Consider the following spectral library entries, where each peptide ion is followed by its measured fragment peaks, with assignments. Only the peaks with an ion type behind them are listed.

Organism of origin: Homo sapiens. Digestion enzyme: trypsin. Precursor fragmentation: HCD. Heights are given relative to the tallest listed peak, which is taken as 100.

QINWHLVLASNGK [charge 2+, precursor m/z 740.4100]
147.113 13 y1
204.134 12 y2
214.155 12 a2
405.210 19 y4
476.245 17 y5
589.333 19 y6
619.839 14 y11^2+
662.305 12 b5-17
688.402 23 y7
731.405 40 parent-18^2+
731.897 100 parent-17^2+
775.391 15 b6-17
801.483 26 y8
874.461 14 b7-17
938.546 23 y9
1238.658 14 y11
Conf.: 90%

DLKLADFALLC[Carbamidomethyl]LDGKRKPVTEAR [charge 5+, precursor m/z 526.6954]
185.127 7 int LA
199.179 25 int LL-28
201.121 17 a2
227.174 6 int LL
246.125 13 int LC[Carbamidomethyl]-28
246.154 29 y2
274.119 19 int LC[Carbamidomethyl]
428.247 16 int KLAD
476.243 6 y4
510.609 42 y13^3+
541.328 8 b5
548.302 69 y14^3+
571.338 58 y10^2+
575.317 14 y5
586.000 18 y15^3+
620.335 7 y11-17^2+
628.852 30 y11^2+
656.355 49 b6
672.365 14 y6
685.394 64 y12^2+
756.414 8 y13-18^2+
756.892 7 y13-17^2+
765.408 100 y13^2+
785.412 7 b7-18
803.428 28 b7
813.441 6 y14-17^2+
821.953 41 y14^2+
874.465 13 b8
Conf.: 98%

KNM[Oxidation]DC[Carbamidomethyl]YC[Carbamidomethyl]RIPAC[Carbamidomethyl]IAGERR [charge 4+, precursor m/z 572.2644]
166.113 59 y2^2+
175.118 44 y1
500.254 16 y4-17
515.265 66 y9^2+
517.281 16 y4
556.263 44 parent-64^4+
556.512 39 parent-64^4+ isotope
568.006 29 parent-17^4+
568.257 35 parent-17^4+ isotope
588.322 25 y5
594.614 100 y14^3+
632.957 48 y15^3+
681.969 20 y16^3+
719.983 52 y17^3+
721.359 26 y12-17^2+
Conf.: 99%

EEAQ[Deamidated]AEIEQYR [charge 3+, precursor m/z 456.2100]
136.076 9 Imm-Y
158.092 5 y1-17
175.119 39 y1
201.087 38 int EA
215.139 5 int EI-28
241.082 16 b2-18
243.134 17 int EI
272.123 18 int AQ[Deamidated]A
312.119 26 b3-18
330.130 9 b3
338.183 33 y2
441.162 9 b4-18
449.216 8 y3-17
466.241 69 y3
530.210 17 b5
577.276 23 y4-18
595.283 100 y4
659.259 16 b6
708.368 33 y5
Conf.: 99%